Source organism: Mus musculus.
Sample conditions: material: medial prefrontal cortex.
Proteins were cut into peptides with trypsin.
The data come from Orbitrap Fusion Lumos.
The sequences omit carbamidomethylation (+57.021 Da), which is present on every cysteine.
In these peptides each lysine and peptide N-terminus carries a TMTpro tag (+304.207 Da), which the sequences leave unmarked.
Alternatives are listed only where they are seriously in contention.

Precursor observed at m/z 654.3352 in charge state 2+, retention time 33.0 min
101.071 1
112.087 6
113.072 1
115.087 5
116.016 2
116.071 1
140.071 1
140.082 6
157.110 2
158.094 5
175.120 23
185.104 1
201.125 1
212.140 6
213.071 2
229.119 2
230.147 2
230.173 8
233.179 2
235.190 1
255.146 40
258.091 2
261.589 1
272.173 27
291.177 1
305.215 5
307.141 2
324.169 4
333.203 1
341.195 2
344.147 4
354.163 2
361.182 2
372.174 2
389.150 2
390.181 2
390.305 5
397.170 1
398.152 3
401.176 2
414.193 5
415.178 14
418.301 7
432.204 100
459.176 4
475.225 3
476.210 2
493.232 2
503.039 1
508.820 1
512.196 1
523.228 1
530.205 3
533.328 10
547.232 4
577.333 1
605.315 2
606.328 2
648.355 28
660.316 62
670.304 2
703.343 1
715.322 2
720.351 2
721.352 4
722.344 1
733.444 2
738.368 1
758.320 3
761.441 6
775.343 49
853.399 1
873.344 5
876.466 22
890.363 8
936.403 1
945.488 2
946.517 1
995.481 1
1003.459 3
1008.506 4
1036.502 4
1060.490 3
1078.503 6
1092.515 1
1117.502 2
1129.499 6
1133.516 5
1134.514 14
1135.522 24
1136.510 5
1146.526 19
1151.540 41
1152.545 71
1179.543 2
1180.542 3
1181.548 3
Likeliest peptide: LDDLDCPR - 99%
Modified residues: only the fixed ones
Elemental formula: C48[13C]7H91N13[15N]2O19S
Error: +3.6 ppm
Share of listed intensity explained: 60%
Protein match: Intercellular adhesion molecule 5 (Icam5, Q60625)
Residues: 410-417
Protein's organism: Mus musculus
Fragment matches: 112.09 is R-NH3 immonium; 157.11 is y1-H2O; 158.09 is y1-NH3; 175.12 is y1; 201.13 is DL-CO internal; 229.12 is DL internal; 255.15 is y2-NH3; 258.09 is CP internal; 272.17 is y2; 305.22 is cleaved tag; 344.15 is DDL internal; 389.15 is LDC internal; 390.31 is a1; 414.19 is y3-H2O; 415.18 is y3-NH3; 418.30 is b1; 432.20 is y3; 459.18 is DDLD internal; 530.21 is y4-NH3; 533.33 is b2; 547.23 is y4; 648.36 is b3; 660.32 is y5; 733.44 is a4; 758.32 is y6-NH3; 761.44 is b4; 775.34 is y6; 873.34 is y7-NH3; 876.47 is b5; 890.36 is y7; 1008.51 is a6; 1036.50 is b6